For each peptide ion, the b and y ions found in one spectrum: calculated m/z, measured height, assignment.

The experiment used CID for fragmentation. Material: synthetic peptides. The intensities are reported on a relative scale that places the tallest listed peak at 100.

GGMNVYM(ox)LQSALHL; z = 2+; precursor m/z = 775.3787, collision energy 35
246.091 2 b3
269.161 10 y2
360.134 5 b4
382.245 6 y3
391.232 1 y7²⁺
453.282 14 y4
459.202 20 b5
540.314 45 y5
546.281 3 y9²⁺
622.265 12 b6
652.837 22 y11²⁺
668.373 26 y6
709.831 68 b13²⁺
718.357 19 y12²⁺
746.868 13 y13²⁺
781.457 10 y7
882.385 12 b8
928.492 33 y8
1010.443 24 b9
1091.555 100 y9
1097.475 13 b10
1168.513 4 b11
1190.624 13 y10
1281.597 10 b12
1304.667 6 y11
1418.656 1 b13
1435.707 1 y12

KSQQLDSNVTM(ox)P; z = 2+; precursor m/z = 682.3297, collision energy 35
216.134 1 b2
263.106 3 y2
344.193 1 b3
364.154 4 y3
394.201 1 b7²⁺
451.222 1 b8²⁺
463.222 1 y4
472.251 1 b4
500.757 1 b9²⁺
551.280 3 b10²⁺
577.265 1 y5
585.336 5 b5
624.798 100 b11²⁺
664.297 9 y6
700.362 3 b6
779.324 2 y7
787.394 1 b7
892.408 1 y8
901.437 2 b8
1000.506 12 b9
1020.467 1 y9
1101.553 9 b10
1148.525 1 y10
1235.557 1 y11
1248.589 8 b11

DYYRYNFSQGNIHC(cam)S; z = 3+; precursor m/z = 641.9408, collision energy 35
202.073 1 y3²⁺
266.081 12 y2
279.098 9 b2
344.148 8 y6²⁺
381.166 10 b5²⁺
403.139 35 y3
408.177 14 y7²⁺
438.188 16 b6²⁺
442.161 8 b3
451.693 21 y8²⁺
511.722 45 b7²⁺
516.224 24 y4
525.227 28 y9²⁺
582.249 27 y10²⁺
598.262 48 b4
663.780 6 y11²⁺
687.288 90 y6
704.799 10 b11²⁺
741.831 21 y12²⁺
761.325 65 b5
761.341 65 b12²⁺
815.346 52 y7
823.362 100 y13²⁺
829.871 6 b13²⁺
875.368 18 b6
902.378 29 y8
909.886 16 b14²⁺
1022.437 37 b7
1049.447 8 y9
1109.469 9 b8
1237.527 1 b9
1521.676 1 b12

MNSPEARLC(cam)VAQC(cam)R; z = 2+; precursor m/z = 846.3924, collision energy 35
246.091 1 b2
333.123 7 b3
335.150 7 y2
393.682 2 b7²⁺
430.175 3 b4
450.224 4 b8²⁺
463.208 6 y3
530.239 2 b9²⁺
531.768 5 y8²⁺
534.245 25 y4
559.218 11 b5
567.287 100 y9²⁺
579.773 9 b10²⁺
615.292 2 b11²⁺
630.255 3 b6
631.808 4 y10²⁺
633.314 14 y5
679.321 3 b12²⁺
680.335 28 y11²⁺
723.851 17 y12²⁺
759.337 4 b13²⁺
780.872 12 y13²⁺
786.356 29 b7
793.344 47 y6
899.440 6 b8
906.428 47 y7
1059.471 8 b9
1062.530 1 y8
1133.567 1 y9
1158.539 23 b10
1229.577 19 b11
1262.609 1 y10
1357.635 17 b12
1359.662 1 y11
1446.694 1 y12
1517.666 10 b13

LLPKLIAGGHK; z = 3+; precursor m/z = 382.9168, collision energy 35
142.589 1 y2²⁺
147.113 1 y1
171.100 1 y3²⁺
227.175 11 b2
235.130 1 y5²⁺
283.207 1 b5²⁺
284.172 1 y2
291.672 1 y6²⁺
324.228 1 b3
341.193 1 y3
348.214 1 y7²⁺
375.268 1 b7²⁺
398.215 2 y4
403.779 1 b8²⁺
432.289 1 b9²⁺
452.323 8 b4
460.787 100 y9²⁺
469.252 2 y5
500.819 1 b10²⁺
517.329 3 y10²⁺
565.407 1 b5
582.336 1 y6
678.491 1 b6
695.420 1 y7
749.528 1 b7
823.515 1 y8
863.571 1 b9

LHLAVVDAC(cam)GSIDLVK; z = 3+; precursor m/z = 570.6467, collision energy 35
218.139 1 b4²⁺
246.181 4 y2
251.150 1 b2
267.674 1 b5²⁺
294.192 1 y5²⁺
317.208 3 b6²⁺
337.708 1 y6²⁺
359.265 2 y3
364.234 1 b3
366.219 3 y7²⁺
374.721 6 b7²⁺
410.240 31 b8²⁺
435.271 3 b4
446.234 43 y8²⁺
474.292 14 y4
481.752 31 y9²⁺
490.255 55 b9²⁺
518.766 17 b10²⁺
534.340 26 b5
539.266 25 y10²⁺
562.282 16 b11²⁺
587.376 15 y5
588.800 13 y11²⁺
618.824 7 b12²⁺
633.408 23 b6
638.334 1 y12²⁺
673.853 2 y13²⁺
674.408 20 y6
676.337 10 b13²⁺
730.395 3 y14²⁺
731.430 100 y7
732.879 50 b14²⁺
748.435 25 b7
782.414 57 b15²⁺
798.924 1 y15²⁺
819.472 23 b8
891.460 27 y8
962.498 3 y9
979.503 2 b9
1036.524 1 b10
1077.525 2 y10
1176.593 1 y11
1464.752 1 b14

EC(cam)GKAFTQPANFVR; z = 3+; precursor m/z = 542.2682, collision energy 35
175.119 1 y1
238.102 1 b4²⁺
268.153 1 y4²⁺
274.187 1 y2
290.081 1 b2
347.102 1 b3
347.155 1 b6²⁺
352.198 68 y6²⁺
397.679 4 b7²⁺
416.227 4 y7²⁺
421.256 4 y3
461.708 9 b8²⁺
466.751 5 y8²⁺
475.197 1 b4
510.234 3 b9²⁺
535.299 18 y4
546.234 1 b5
575.804 1 y10²⁺
602.774 1 b11²⁺
606.336 6 y5
668.362 14 y12²⁺
676.309 7 b12²⁺
693.302 1 b6
703.389 100 y6
725.843 1 b13²⁺
748.377 2 y13²⁺
794.350 1 b7
831.447 3 y7
922.409 4 b8
932.495 1 y8
1079.563 1 y9
1150.600 1 y10
1335.717 1 y12

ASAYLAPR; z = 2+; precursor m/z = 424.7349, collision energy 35
159.076 12 b2
175.119 1 y1
230.114 7 b3
272.172 36 y2
310.182 3 y5²⁺
343.209 100 y3
345.700 31 y6²⁺
389.216 7 y7²⁺
393.177 44 b4
456.293 94 y4
506.261 64 b5
577.298 25 b6
619.356 55 y5
674.351 1 b7
690.393 51 y6
777.425 1 y7

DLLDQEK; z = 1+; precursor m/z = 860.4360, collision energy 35
276.155 4 y2
342.202 8 b3
404.214 20 y3
457.229 11 b4
519.241 25 y4
585.288 9 b5
632.325 21 y5
714.330 41 b6
745.409 100 y6

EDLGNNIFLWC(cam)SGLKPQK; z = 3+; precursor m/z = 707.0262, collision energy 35
245.077 2 b2
275.171 1 y2
307.205 1 y5²⁺
335.716 1 y6²⁺
358.161 1 b3
372.224 2 y3
379.232 3 y7²⁺
415.182 1 b4
459.247 10 y8²⁺
500.319 1 y4
529.225 1 b5
552.287 18 y9²⁺
608.829 24 y10²⁺
613.403 2 y5
643.268 5 b6
670.425 3 y6
682.363 89 y11²⁺
738.905 40 y12²⁺
756.352 1 b7
757.457 2 y7
795.927 71 y13²⁺
852.948 39 y14²⁺
881.459 100 y15²⁺
903.421 2 b8
917.487 1 y8
922.954 1 b16²⁺
938.001 26 y16²⁺
986.983 1 b17²⁺
995.514 2 y17²⁺
1016.505 1 b9
1103.567 1 y9
1202.584 1 b10
1216.651 1 y10
1362.615 1 b11
1363.719 1 y11
1619.752 1 b14

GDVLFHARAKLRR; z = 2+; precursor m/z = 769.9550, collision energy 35
272.124 1 b3
331.220 1 y2
335.171 1 b6²⁺
385.208 1 b4
444.304 1 y3
484.259 1 b9²⁺
504.320 1 y8²⁺
532.277 1 b5
548.307 1 b10²⁺
572.399 1 y4
577.854 1 y9²⁺
604.849 1 b11²⁺
634.397 1 y10²⁺
643.436 2 y5
669.336 1 b6
682.899 17 b12²⁺
683.931 100 y11²⁺
740.373 75 b7
799.537 1 y6
870.574 1 y7
896.474 1 b8
967.511 1 b9
1007.633 1 y8
1095.606 1 b10
1154.702 1 y9
1208.690 2 b11
1364.791 29 b12
1366.854 8 y11